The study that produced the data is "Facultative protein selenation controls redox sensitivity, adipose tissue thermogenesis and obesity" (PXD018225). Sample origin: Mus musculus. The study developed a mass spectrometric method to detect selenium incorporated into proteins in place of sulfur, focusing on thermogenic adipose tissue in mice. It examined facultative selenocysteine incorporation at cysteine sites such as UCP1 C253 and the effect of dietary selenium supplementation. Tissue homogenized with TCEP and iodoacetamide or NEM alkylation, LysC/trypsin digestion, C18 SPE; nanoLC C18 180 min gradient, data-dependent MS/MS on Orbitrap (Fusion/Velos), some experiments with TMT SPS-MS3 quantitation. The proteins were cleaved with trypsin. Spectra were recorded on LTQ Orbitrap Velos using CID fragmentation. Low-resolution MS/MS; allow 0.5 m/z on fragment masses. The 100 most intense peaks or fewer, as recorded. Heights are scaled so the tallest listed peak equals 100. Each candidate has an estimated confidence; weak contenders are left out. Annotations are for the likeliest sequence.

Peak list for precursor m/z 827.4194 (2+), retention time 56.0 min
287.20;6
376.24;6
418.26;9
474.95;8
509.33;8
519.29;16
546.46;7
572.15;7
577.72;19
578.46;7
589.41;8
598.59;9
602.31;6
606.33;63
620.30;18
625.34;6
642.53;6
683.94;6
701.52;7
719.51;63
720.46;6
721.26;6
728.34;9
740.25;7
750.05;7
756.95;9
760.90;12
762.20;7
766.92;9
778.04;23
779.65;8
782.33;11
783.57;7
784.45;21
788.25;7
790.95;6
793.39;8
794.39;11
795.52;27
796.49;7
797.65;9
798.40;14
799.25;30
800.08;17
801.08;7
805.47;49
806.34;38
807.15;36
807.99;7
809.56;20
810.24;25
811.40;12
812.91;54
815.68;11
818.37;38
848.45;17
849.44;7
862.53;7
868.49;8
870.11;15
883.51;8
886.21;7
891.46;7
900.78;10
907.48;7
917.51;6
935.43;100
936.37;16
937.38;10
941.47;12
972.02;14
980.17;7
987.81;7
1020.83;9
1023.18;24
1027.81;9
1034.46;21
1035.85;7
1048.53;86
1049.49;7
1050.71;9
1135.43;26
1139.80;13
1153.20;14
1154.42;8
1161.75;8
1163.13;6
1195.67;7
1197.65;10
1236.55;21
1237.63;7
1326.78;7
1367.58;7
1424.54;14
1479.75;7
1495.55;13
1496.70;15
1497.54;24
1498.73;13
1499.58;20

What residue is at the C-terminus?
R (arginine).

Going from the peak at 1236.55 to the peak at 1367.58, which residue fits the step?
The residue matching the gap of 131.03 is methionine (M), residue mass 131.04.

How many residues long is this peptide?
Residue count: 13.

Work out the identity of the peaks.
- y5, 509.33
- y6, 606.33
- y7, 719.51
- y8, 848.45
- y9, 1034.46
- y10, 1135.43
- y11, 1236.55
- y12, 1367.58
- b1, 287.20
- b2, 418.26
- b3, 519.29
- b4, 620.30
- b6, 935.43
- b7, 1048.53
- b12, 1479.75
- b4-H2O, 602.31
- b6-H2O, 917.51
- a6, 907.48
- p-H2O++, 818.37
- y7 isotope, 720.46
- y8 isotope, 849.44
- b6 isotope, 936.37
- b7 isotope, 1049.49
- y11 isotope, 1237.63

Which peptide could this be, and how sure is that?
(tmt)-GMTTWELPGGYGR (confidence 99%)

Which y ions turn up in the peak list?
y5, y6, y7, y8, y9, y10, y11 and y12.

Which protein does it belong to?
Membrane-bound transcription factor site-1 protease (Mbtps1, Q9WTZ2), residues 374 to 386 (shared; other genes: 1).